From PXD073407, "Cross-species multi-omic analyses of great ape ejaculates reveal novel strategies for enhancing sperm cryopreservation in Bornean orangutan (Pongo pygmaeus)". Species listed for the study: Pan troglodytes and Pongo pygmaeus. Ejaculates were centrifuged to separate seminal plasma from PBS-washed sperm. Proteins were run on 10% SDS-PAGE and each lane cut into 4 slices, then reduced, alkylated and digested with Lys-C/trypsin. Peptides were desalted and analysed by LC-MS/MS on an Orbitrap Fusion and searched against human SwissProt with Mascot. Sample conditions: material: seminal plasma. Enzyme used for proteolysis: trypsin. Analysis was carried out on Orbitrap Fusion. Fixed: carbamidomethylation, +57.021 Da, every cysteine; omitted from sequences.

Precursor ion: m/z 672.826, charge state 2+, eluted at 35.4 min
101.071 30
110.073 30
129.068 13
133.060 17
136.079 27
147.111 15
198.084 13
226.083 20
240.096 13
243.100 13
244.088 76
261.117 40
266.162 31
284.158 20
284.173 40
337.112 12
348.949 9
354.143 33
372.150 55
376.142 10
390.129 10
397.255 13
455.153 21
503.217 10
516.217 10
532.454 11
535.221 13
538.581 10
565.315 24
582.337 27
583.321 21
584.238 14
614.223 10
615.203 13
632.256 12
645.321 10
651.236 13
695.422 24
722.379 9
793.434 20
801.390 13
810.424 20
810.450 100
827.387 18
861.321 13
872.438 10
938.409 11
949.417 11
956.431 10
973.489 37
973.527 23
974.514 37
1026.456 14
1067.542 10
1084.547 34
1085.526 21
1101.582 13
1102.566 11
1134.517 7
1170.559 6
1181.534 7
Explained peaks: 101.071 = imm(Q); 110.073 = imm(H); 147.111 = y1+; 226.083 = b2-H2O+; 244.088 = b2+; 266.162 = y2-H2O+; 284.173 = y2+; 354.143 = b3-H2O+; 372.150 = b3+; 397.255 = y3+; 535.221 = b4+; 565.315 = y5-NH3+; 582.337 = y5+; 695.422 = y6+; 793.434 = y7-NH3+; 810.450 = y7+; 973.527 = y8+; 1084.547 = y9-NH3+; 1101.582 = y9+; 1181.534 = b10-NH3+
Likeliest peptide: [Formyl]-SQQYDLNALHK
Probability correct: 70%
Next best: S[Formyl]QQYDLNALHK, 20%
Precursor neutral mass: 1343.637 Da